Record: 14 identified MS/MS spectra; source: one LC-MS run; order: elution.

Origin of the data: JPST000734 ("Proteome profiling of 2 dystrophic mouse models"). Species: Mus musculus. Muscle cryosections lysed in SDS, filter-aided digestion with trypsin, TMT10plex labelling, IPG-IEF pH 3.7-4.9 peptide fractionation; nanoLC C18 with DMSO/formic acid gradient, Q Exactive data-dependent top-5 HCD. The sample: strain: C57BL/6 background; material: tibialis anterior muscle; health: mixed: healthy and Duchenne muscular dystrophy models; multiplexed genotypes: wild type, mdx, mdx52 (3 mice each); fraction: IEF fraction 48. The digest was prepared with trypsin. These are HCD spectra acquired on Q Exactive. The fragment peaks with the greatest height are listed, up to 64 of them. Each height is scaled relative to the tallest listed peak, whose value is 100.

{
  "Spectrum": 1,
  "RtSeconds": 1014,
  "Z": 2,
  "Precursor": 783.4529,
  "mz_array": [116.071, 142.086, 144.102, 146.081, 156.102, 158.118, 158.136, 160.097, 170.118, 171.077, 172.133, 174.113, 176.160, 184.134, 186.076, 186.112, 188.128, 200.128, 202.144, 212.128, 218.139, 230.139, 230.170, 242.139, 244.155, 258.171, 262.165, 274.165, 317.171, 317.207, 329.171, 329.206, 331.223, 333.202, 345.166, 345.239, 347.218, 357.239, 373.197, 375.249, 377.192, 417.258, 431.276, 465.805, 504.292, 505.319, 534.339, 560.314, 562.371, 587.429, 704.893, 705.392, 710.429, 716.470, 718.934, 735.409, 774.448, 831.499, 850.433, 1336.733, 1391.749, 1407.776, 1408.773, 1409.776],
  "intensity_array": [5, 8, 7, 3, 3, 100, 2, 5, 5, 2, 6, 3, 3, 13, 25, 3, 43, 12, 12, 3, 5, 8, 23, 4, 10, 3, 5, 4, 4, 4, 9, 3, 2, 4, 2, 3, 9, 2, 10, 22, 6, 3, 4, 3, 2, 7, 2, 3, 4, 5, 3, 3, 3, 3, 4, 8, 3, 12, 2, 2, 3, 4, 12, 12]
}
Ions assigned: intact tag (230.170); y(2) (505.319); b(1) (587.429); b(2) (716.470); y(4) (735.409); parent-H2O²⁺ (774.448); b(3) (831.499); y(5) (850.433)
Putative peptide: (+229.16)-K(+229.16)EDETEK(+229.16) (highly likely)
Molecular formula: C59[13C]12H119N12[15N]3O23 | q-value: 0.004 | From protein: Potassium channel subfamily K member 10 (Kcnk10, Q8BUW1) | Observed mass: 1564.891 Da

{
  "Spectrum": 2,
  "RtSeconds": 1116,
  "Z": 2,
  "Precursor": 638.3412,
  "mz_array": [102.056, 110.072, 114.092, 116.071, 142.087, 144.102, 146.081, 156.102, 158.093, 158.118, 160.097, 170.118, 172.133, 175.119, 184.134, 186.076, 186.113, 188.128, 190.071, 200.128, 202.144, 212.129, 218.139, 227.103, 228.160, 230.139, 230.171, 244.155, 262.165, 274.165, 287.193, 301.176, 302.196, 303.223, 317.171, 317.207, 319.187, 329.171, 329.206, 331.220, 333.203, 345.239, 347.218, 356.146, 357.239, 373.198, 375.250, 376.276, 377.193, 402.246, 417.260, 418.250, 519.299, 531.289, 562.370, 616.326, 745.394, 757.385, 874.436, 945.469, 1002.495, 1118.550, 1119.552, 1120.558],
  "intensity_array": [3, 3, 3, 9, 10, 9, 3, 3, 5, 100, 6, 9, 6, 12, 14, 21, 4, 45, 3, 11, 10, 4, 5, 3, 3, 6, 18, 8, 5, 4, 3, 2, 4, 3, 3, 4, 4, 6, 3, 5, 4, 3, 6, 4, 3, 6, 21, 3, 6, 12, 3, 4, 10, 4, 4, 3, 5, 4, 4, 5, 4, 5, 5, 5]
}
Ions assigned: imm(E) (102.056); y(1)-NH3 (158.093); y(1) (175.119); intact tag (230.171); a(1) (303.223); b(1) (331.220); y(4) (402.246); b(2) (418.250); b(3) (519.299); y(5) (531.289); b(5) (745.394); y(7) (757.385); b(6) (874.436); b(7) (945.469); b(8) (1002.495)
Putative peptide: (+229.16)-TSTPEEAGVR (highly likely)
Molecular formula: C50[13C]4H91N14[15N]O20 | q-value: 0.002 | Observed mass: 1274.668 Da

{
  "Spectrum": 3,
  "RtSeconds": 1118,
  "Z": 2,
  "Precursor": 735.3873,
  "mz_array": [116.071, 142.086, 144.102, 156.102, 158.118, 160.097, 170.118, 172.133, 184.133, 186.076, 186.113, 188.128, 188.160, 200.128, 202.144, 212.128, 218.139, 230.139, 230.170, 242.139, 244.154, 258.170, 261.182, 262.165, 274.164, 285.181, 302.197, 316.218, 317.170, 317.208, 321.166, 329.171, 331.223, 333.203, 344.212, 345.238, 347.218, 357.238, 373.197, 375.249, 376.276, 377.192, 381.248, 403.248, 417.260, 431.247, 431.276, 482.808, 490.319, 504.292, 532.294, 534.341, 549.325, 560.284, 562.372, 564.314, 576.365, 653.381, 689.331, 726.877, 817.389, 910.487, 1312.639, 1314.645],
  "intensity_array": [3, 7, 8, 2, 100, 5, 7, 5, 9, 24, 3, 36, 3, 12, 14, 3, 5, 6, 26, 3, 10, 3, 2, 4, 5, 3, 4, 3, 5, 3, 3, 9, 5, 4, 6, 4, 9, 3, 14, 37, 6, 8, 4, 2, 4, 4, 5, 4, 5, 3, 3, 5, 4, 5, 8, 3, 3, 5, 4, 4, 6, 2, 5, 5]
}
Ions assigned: intact tag (230.170); a(1) (316.218); b(1) (344.212); y(1) (376.276); a(2) (403.248); b(2) (431.247); y(2) (490.319); a(3) (532.294); b(3) (560.284); y(3) (653.381); b(4) (689.331); parent-NH3²⁺ (726.877); b(5) (817.389); y(5) (910.487)
Putative peptide: (+229.16)-NSEEQYNK(+229.16) (highly likely)
Molecular formula: C57[13C]8H102N14[15N]2O22 | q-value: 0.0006 | Observed mass: 1468.760 Da

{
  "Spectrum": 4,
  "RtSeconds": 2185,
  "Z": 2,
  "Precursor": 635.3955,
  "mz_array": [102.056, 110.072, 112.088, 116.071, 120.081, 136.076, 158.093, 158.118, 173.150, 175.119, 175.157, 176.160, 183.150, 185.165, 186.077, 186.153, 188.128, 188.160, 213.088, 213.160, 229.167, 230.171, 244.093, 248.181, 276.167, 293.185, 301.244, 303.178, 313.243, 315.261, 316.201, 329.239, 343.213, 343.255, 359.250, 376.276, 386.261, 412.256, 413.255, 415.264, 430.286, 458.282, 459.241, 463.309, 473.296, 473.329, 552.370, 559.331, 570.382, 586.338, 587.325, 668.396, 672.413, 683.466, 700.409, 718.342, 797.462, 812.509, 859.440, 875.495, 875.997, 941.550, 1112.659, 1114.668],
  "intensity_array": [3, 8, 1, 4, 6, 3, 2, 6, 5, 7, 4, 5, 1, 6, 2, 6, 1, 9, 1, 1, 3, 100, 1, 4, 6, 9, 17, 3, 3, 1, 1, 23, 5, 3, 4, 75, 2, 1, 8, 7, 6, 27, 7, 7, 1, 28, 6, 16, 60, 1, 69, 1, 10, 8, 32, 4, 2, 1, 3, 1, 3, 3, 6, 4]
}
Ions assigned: imm(E) (102.056); intact tag (230.171); a(1) (301.244); b(1) (329.239); y(1)-NH3 (359.250); y(1) (376.276); a(2) (430.286); b(2) (458.282); y(2) (473.329); y(3)-H2O (552.370); a(3) (559.331); y(3) (570.382); b(3) (587.325); a(4) (672.413); y(4) (683.466); b(4) (700.409); b(5) (797.462); y(5) (812.509); y(6) (941.550)
Putative peptide: (+229.16)-VEELPPK(+229.16) (almost certain)
Molecular formula: C53[13C]8H102N10[15N]2O16 | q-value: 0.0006 | Observed mass: 1268.776 Da

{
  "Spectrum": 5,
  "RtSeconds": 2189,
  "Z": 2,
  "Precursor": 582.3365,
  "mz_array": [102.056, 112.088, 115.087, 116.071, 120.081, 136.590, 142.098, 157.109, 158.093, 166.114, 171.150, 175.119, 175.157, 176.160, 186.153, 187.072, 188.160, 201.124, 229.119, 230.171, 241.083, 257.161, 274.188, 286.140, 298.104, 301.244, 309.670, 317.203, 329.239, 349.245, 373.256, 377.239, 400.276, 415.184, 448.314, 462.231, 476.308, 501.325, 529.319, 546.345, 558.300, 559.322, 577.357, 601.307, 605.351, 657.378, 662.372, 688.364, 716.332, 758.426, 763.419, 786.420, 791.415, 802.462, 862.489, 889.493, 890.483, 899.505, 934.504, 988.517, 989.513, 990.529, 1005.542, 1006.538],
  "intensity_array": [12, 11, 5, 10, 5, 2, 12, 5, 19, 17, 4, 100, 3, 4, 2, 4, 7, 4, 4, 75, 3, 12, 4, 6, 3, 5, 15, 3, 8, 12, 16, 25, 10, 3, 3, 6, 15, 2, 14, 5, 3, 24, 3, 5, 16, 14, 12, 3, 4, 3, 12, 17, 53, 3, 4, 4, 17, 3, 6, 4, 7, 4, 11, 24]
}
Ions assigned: imm(E) (102.056); imm(R-NH3) (112.088); imm(F) (120.081); y(1)-H2O (157.109); y(1)-NH3 (158.093); y(1) (175.119); int(EG) (187.072); int(VE-CO) (201.124); int(VE) (229.119); intact tag (230.171); y(2)-NH3 (257.161); y(2) (274.188); int(VEG) (286.140); a(1) (349.245); y(3) (373.256); b(1) (377.239); int(VEGE) (415.184); a(2) (448.314); b(2) (476.308); y(5) (559.322); a(3) (577.357); b(3) (605.351); b(4) (662.372); y(6) (688.364); a(5) (763.419); b(5) (791.415); a(6) (862.489); b(6) (890.483)
Putative peptide: (+229.16)-FVEGEVVR (almost certain)
Molecular formula: C50[13C]4H87N12[15N]O15 | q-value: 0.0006 | From protein: Delta(14)-sterol reductase LBR (Lbr, Q3U9G9) | Observed mass: 1162.658 Da

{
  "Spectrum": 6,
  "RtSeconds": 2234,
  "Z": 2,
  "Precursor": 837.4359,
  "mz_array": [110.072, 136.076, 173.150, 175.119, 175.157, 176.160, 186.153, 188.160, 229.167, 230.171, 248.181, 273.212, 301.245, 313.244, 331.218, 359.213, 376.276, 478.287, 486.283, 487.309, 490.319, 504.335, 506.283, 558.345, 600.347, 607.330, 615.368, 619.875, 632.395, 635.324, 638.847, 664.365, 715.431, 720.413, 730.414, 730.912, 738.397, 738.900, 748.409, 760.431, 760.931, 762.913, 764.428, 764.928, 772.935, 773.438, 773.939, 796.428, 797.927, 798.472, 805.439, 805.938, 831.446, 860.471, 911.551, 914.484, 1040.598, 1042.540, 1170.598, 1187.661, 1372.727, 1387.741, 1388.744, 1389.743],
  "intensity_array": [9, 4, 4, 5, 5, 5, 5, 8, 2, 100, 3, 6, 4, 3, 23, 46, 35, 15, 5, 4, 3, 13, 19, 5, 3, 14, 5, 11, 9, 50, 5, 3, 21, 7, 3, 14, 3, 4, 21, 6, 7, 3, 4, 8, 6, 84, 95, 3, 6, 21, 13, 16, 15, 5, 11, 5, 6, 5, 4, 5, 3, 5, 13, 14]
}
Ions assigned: intact tag (230.171); a(1) (331.218); b(1) (359.213); y(1) (376.276); a(2) (478.287); y(2)-NH3 (487.309); y(2) (504.335); b(2) (506.283); a(3) (607.330); y(3)-NH3 (615.368); y(3) (632.395); b(3) (635.324); y(4)-CH4SO (715.431); a(4) (720.413); b(4) (748.409); parent-CH4SO²⁺ (805.439); parent-CH4SO²⁺ M+1 (805.938); b(5)-CH4SO (831.446)
Putative peptide: (+229.16)-EFELM(+15.99)M(+15.99)QQK(+229.16) (almost certain)
Molecular formula: C67[13C]8H122N14[15N]2O22S2 | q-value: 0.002 | From protein: Guanylate-binding protein 2 (Gbp2, Q9Z0E6) | Observed mass: 1672.857 Da

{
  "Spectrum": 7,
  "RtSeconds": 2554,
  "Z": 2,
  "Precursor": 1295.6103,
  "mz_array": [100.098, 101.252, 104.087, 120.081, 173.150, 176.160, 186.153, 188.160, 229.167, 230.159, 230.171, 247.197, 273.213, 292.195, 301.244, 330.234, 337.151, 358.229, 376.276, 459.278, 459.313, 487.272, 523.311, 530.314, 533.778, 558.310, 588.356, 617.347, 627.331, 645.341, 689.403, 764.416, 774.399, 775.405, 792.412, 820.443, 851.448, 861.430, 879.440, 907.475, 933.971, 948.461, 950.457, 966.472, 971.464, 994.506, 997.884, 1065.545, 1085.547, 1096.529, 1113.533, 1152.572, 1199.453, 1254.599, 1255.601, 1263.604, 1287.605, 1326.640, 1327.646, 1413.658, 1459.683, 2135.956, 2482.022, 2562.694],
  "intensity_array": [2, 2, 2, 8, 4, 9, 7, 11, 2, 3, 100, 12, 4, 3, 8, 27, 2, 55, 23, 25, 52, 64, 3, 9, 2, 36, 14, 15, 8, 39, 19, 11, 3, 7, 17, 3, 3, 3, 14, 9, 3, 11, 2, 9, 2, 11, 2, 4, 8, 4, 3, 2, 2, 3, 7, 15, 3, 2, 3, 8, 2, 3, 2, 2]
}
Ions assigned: imm(F) (120.081); intact tag (230.171); a(1) (330.234); b(1) (358.229); y(1) (376.276); a(2) (459.278); y(2)-CH4SO (459.313); b(2) (487.272); y(2) (523.311); a(3) (530.314); b(3) (558.310); y(3)-CH4SO (588.356); a(4) (617.347); b(4)-H2O (627.331); b(4) (645.341); y(4)-CH4SO (689.403); a(5) (764.416); b(5)-H2O (774.399); b(5) (792.412); y(5)-CH4SO (820.443); a(6) (851.448); b(6)-H2O (861.430); b(6) (879.440); y(6)-CH4SO (907.475); b(7)-H2O (948.461); b(7) (966.472); y(7)-CH4SO (994.506); y(8)-CH4SO (1065.545); a(8) (1085.547); b(8) (1113.533); y(9)-CH4SO (1152.572); parent-CH4SO²⁺ (1263.604); b(10) (1287.605); y(11)-CH4SO (1326.640); y(11)-CH4SO M+1 (1327.646)
Putative peptide: (+229.16)-QEASFSSFSSSSASSMTEM(+15.99)K(+229.16) (highly likely)
Molecular formula: C102[13C]8H174N24[15N]2O41S2 | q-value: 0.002 | From protein: Titin (Ttn, A2ASS6) | Observed mass: 2589.206 Da

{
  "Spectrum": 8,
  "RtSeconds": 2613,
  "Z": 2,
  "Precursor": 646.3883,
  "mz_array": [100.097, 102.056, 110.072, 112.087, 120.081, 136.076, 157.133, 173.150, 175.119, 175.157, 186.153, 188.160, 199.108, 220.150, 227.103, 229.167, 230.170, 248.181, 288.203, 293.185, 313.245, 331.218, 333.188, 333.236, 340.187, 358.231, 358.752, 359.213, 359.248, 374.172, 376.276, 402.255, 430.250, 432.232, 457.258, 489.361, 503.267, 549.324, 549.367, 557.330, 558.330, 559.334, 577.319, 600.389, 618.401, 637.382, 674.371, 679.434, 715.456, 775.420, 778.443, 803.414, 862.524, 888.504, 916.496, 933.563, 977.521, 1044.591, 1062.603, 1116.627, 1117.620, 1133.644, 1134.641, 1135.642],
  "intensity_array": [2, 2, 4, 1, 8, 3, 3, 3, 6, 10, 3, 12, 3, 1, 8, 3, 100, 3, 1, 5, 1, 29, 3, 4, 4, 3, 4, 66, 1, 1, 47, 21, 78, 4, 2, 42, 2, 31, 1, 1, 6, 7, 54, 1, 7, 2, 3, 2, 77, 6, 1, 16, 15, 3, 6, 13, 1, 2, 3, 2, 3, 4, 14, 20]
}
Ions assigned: imm(E) (102.056); imm(F) (120.081); int(PE-CO) (199.108); int(PE) (227.103); intact tag (230.170); a(1) (331.218); int(PEL) (340.187); y(4)²⁺ (358.231); b(1) (359.213); y(1)-NH3 (359.248); int(FPE) (374.172); y(1) (376.276); a(2) (402.255); b(2) (430.250); y(2) (489.361); a(3) (549.324); b(3) (577.319); y(3)-H2O (600.389); y(3) (618.401); parent-H2O²⁺ (637.382); b(4) (674.371); y(4) (715.456); a(5) (775.420); b(5) (803.414); y(5) (862.524); a(6) (888.504); b(6) (916.496); y(6) (933.563)
Putative peptide: (+229.16)-EAFPELK(+229.16) (almost certain)
Molecular formula: C55[13C]8H100N10[15N]2O16 | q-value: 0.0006 | From protein: Titin (Ttn, A2ASS6) | Observed mass: 1290.762 Da

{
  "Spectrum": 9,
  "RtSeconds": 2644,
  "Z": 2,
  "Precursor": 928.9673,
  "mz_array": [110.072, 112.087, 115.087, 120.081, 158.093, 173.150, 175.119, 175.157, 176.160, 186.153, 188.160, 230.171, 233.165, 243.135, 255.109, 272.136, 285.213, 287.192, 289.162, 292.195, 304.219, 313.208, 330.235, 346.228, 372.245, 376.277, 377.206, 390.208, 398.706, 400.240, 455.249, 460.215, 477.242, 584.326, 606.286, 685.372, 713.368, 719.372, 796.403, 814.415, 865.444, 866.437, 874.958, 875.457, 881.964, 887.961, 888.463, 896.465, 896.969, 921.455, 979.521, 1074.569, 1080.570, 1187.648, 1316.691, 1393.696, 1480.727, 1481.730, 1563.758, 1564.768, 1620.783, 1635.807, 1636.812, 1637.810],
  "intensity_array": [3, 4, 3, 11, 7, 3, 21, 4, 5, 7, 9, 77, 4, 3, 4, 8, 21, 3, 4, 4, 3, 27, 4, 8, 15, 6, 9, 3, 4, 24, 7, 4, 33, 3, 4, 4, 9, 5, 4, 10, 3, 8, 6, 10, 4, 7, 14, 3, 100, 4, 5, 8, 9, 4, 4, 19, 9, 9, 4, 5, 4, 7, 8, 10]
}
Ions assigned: imm(R-NH3) (112.087); imm(F) (120.081); y(1)-NH3 (158.093); y(1) (175.119); intact tag (230.171); y(2)-NH3 (272.136); y(2) (289.162); b(1) (377.206); y(3) (390.208); b(2)-CH4SO (400.240); y(4)-NH3 (460.215); y(4) (477.242); b(4)-CH4SO (584.326); y(5) (606.286); b(5)-CH4SO (713.368); y(6) (719.372); b(6)-CH4SO (814.415); y(7) (866.437); parent-CH4SO²⁺ (896.969); y(8) (979.521); b(8)-CH4SO (1074.569); y(9) (1080.570); b(9)-CH4SO (1187.648); b(10)-CH4SO (1316.691); y(12) (1393.696); y(13) (1480.727); y(13) M+1 (1481.730)
Putative peptide: (+229.16)-M(+15.99)SPSETLFLESTNR (almost certain)
Molecular formula: C76[13C]4H130N19[15N]O28S | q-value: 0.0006 | From protein: Ras-related GTP-binding protein D (Rragd, Q7TT45) | Observed mass: 1855.920 Da

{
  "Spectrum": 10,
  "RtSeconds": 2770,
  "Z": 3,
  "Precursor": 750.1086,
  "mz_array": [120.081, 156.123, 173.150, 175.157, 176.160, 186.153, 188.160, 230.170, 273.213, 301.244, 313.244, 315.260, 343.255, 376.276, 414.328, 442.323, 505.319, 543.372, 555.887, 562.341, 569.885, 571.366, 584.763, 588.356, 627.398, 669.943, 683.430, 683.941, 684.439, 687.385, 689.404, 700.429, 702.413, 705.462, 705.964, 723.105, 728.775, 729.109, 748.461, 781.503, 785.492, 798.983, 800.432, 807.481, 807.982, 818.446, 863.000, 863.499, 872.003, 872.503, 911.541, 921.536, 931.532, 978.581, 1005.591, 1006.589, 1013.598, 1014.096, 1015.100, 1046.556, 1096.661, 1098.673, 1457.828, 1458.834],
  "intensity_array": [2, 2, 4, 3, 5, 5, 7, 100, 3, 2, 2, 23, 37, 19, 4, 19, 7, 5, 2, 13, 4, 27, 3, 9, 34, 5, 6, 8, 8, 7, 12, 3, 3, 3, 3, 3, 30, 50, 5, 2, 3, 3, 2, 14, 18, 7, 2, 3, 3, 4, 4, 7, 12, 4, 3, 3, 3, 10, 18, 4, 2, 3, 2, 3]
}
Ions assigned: intact tag (230.170); a(1) (315.260); b(1) (343.255); y(1) (376.276); a(2) (414.328); b(2) (442.323); y(2) (505.319); a(3) (543.372); b(6)²⁺ (569.885); b(3) (571.366); y(3)-CH4SO (588.356); b(7)²⁺ (627.398); int(PLK(+229.16)D) (683.430); b(8)²⁺ (683.941); b(8)²⁺ M+1 (684.439); y(4)-CH4SO (689.404); parent-CH4SO³⁺ (728.775); parent-CH4SO³⁺ M+1 (729.109); b(9)²⁺ (748.461); b(5) (781.503); b(10)²⁺ (798.983); y(5)-CH4SO (818.446); b(11)-H2O²⁺ (863.499); b(11)²⁺ (872.503); y(6)-CH4SO (931.532); y(7)-CH4SO (1046.556)
Putative peptide: (+229.16)-IVEPLK(+229.16)DIETM(+15.99)EK(+229.16) (almost certain)
Molecular formula: C92[13C]12H177N18[15N]3O30S | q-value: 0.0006 | From protein: Titin (Ttn, A2ASS6) | Observed mass: 2247.304 Da

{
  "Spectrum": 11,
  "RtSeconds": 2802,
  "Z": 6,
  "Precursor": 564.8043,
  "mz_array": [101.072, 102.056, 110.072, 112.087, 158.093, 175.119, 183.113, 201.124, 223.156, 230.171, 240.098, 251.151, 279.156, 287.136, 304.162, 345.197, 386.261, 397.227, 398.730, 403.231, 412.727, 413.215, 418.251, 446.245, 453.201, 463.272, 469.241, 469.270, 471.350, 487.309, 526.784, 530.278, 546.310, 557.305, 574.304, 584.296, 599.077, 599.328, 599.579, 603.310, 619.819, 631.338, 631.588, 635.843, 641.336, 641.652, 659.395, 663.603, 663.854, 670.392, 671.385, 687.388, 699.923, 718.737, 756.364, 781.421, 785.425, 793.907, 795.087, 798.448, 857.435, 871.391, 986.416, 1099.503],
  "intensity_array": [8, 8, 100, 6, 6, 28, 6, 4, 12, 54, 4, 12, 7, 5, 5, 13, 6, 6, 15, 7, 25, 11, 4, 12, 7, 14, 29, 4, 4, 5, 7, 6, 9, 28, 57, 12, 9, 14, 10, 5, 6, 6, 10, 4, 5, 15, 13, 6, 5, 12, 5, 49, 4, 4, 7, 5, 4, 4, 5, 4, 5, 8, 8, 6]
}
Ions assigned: imm(Q) (101.072); imm(E) (102.056); imm(H) (110.072); imm(R-NH3) (112.087); y(1)-NH3 (158.093); y(1) (175.119); int(LH-CO) (223.156); intact tag (230.171); int(LH) (251.151); y(2)-NH3 (287.136); y(2) (304.162); b(1) (345.197); y(3) (403.231); b(5)²⁺ (412.727); a(2) (418.251); b(2) (446.245); b(6)²⁺ (469.270); int(LK(+229.16)) (471.350); int(K(+229.16)E) (487.309); b(7)²⁺ (526.784); a(3) (546.310); y(5)-CH4SO (557.305); b(3) (574.304); b(8)²⁺ (584.296); b(14)³⁺ (603.310); b(9)²⁺ (619.819); b(15)³⁺ (641.652); a(4) (659.395); y(6)-CH4SO (670.392); b(4) (687.388); y(7)-CH4SO (798.448)
Putative peptide: (+229.16)-DTQLHLDDALRGQDDLK(+229.16)EQLAM(+15.99)VER (highly likely)
Molecular formula: C137[13C]8H241N39[15N]2O49S | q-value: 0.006 | From protein: Myosin-4 (Myh4, Q5SX39) | Observed mass: 3382.782 Da

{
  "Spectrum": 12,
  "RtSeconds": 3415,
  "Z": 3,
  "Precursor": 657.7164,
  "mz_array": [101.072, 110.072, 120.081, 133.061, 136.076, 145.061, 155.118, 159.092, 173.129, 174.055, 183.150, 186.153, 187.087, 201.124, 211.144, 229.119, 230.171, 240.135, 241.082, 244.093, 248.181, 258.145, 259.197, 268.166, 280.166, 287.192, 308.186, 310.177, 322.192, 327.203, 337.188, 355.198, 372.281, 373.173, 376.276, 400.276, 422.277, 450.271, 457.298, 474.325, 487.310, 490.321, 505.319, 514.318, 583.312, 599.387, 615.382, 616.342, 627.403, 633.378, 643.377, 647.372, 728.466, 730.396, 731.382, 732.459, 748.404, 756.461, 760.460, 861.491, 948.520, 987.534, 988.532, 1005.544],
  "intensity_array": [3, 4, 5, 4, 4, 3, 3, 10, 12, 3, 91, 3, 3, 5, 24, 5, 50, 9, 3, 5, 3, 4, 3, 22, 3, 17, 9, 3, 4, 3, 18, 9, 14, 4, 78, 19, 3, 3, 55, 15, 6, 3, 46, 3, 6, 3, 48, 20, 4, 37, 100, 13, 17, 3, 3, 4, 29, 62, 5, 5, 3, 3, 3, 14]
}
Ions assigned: imm(Q) (101.072); int(GS) (145.061); imm(W) (159.092); int(SL-CO) (173.129); int(IP-CO) (183.150); int(SL) (201.124); int(IP) (211.144); int(LD) (229.119); intact tag (230.171); int(IGS-H2O) (240.135); int(DQ) (244.093); int(IGS) (258.145); a(1) (259.197); int(PIG) (268.166); b(1) (287.192); y(3)-H2O²⁺ (308.186); int(PIGS) (355.198); a(2) (372.281); int(GSLD) (373.173); y(1) (376.276); b(2) (400.276); b(3) (457.298); y(2)-H2O (487.310); y(2) (505.319); int(PIGSLD) (583.312); a(4) (615.382); y(3) (633.378); b(4) (643.377); a(5) (728.466); y(4)-H2O (730.396); y(4)-NH3 (731.382); y(4) (748.404); b(5) (756.461); y(5) (861.491); y(6) (948.520); y(7)-H2O (987.534); y(7)-H2O M+1 (988.532); y(7) (1005.544)
Putative peptide: (+229.16)-GIGWIPIGSLDQEK(+229.16) (almost certain)
Molecular formula: C85[13C]8H149N19[15N]2O25 | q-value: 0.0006 | From protein: Nebulin (Neb, A0A571BF58) | Observed mass: 1970.127 Da

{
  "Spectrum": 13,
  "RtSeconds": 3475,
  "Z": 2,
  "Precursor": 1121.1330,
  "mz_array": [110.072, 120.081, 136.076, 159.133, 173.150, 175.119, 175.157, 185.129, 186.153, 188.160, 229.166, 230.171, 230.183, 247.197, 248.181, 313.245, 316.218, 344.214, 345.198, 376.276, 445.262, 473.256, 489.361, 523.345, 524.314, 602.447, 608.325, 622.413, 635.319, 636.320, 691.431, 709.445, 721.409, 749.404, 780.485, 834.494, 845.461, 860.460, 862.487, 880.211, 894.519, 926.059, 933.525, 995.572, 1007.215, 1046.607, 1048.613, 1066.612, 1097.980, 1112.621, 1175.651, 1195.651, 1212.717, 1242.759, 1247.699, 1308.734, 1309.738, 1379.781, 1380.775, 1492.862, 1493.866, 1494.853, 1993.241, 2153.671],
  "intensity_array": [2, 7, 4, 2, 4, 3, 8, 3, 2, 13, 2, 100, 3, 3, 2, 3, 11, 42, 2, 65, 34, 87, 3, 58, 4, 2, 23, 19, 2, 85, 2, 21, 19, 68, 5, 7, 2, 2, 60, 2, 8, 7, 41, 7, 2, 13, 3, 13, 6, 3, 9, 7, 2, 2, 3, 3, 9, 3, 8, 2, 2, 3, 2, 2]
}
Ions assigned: imm(F) (120.081); imm(Y) (136.076); int(LA) (185.129); intact tag (230.171); a(1) (316.218); b(1) (344.214); y(1) (376.276); a(2) (445.262); b(2) (473.256); y(2) (523.345); a(3) (608.325); y(3) (622.413); b(3) (636.320); y(4)-H2O (691.431); y(4) (709.445); a(4) (721.409); b(4) (749.404); y(5) (780.485); a(5) (834.494); b(5)-NH3 (845.461); b(5) (862.487); y(6) (894.519); b(6) (933.525); y(7) (995.572); b(7) (1046.607); y(8) (1066.612); parent-NH3²⁺ (1112.621); b(8) (1175.651); y(9) (1195.651); y(10) (1308.734); y(11) (1379.781); y(12) (1492.862); y(12) M+1 (1493.866)
Putative peptide: (+229.16)-NEYLLALEATNASVFK(+229.16) (almost certain)
Molecular formula: C97[13C]8H167N21[15N]2O30 | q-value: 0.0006 | From protein: SLIT-ROBO Rho GTPase-activating protein 2 (Srgap2, Q91Z67) | Observed mass: 2240.251 Da

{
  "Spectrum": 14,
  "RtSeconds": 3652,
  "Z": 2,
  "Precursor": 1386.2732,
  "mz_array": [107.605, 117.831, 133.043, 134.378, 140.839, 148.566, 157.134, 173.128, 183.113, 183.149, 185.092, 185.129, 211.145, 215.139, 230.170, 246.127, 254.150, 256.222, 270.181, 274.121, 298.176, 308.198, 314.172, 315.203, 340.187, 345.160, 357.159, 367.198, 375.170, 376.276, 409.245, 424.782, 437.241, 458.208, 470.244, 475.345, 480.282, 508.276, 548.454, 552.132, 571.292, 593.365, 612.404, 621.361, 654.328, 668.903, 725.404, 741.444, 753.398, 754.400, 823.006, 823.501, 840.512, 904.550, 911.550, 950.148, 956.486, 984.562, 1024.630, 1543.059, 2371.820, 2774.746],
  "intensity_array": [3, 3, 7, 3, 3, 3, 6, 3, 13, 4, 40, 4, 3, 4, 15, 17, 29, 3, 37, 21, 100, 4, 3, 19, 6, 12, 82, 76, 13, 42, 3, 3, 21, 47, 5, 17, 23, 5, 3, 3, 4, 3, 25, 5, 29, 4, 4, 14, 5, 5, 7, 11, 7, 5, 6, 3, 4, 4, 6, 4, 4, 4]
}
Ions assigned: imm(C(cam)) (133.043); int(AL-CO) (157.134); int(PL-CO) (183.149); b(2) (185.092); int(AL) (185.129); int(PL) (211.145); int(LT) (215.139); intact tag (230.170); int(LC(+57.02)-CO) (246.127); a(3) (270.181); int(LC(+57.02)) (274.121); b(3) (298.176); int(PPL) (308.198); int(LEA) (314.172); int(PLE) (340.187); int(ALC(+57.02)) (345.160); int(C(+57.02)LT-H2O) (357.159); int(C(+57.02)LT) (375.170); y(1) (376.276); int(PPLE) (437.241); b(4) (458.208); y(2) (475.345); int(PPLEA) (508.276); b(5) (571.292); y(3) (612.404); int(PPLEAL) (621.361); b(6)-H2O (654.328); y(4) (741.444); b(7)-H2O (753.398); y(13)²⁺ (823.006); y(13)²⁺ M+1 (823.501); y(5) (840.512); y(6) (911.550); b(9) (956.486); y(7) (1024.630)
Putative peptide: (+42.01)-AALC(+57.02)LTVNAGNPPLEALLAVEHVK(+229.16) (almost certain)
Molecular formula: C121[13C]4H208N31[15N]O36S | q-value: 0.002 | From protein: Bifunctional glutamate/proline--tRNA ligase (Eprs1, Q8CGC7) | Observed mass: 2770.532 Da